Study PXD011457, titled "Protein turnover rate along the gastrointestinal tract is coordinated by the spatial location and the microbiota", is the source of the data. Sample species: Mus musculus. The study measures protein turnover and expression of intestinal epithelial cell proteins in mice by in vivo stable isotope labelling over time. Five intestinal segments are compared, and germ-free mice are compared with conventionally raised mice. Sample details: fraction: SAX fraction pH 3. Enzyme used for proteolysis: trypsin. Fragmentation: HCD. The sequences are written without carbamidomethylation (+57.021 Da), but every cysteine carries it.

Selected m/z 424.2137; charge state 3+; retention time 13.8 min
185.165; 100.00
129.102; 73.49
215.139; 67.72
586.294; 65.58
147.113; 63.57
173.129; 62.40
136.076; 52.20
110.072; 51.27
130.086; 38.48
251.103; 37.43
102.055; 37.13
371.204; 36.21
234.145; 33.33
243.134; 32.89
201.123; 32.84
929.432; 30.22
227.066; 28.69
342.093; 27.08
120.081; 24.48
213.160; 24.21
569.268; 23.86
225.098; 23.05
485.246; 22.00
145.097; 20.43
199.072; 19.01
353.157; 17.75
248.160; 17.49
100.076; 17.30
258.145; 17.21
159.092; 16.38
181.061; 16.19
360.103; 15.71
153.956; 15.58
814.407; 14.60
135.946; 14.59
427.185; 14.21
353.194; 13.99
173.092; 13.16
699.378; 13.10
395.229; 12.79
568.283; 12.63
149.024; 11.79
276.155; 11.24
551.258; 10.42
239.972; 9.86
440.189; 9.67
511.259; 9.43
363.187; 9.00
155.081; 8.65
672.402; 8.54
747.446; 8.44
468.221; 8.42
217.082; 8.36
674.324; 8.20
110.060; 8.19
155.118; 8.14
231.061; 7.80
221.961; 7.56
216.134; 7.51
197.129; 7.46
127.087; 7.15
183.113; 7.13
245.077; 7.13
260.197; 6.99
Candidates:
- VLEDDITNHSK - very strong
Modifications: none | Elemental formula: C53H87N15O21 | Mass error: -0.6 ppm | Share of listed intensity explained: 50% | Species: Mus musculus | Precursor neutral mass: 1269.619 Da
Fragment assignments: 185.165 -> a2; 129.102 -> y1-H2O; 586.294 -> y5; 147.113 -> y1; 110.072 -> imm H; 130.086 -> y1-NH3; 102.055 -> imm E; 371.204 -> y3; 234.145 -> y2; 929.432 -> y8; 342.093 -> int(EDD-H2O); 213.160 -> b2; 569.268 -> y5-NH3; 485.246 -> y4; 353.157 -> int(TNH); 360.103 -> int(EDD); 814.407 -> y7; 353.194 -> y3-H2O; 699.378 -> y6; 568.283 -> y5-H2O; 440.189 -> int(TNHS); 468.221 -> y4-NH3; 216.134 -> y2-H2O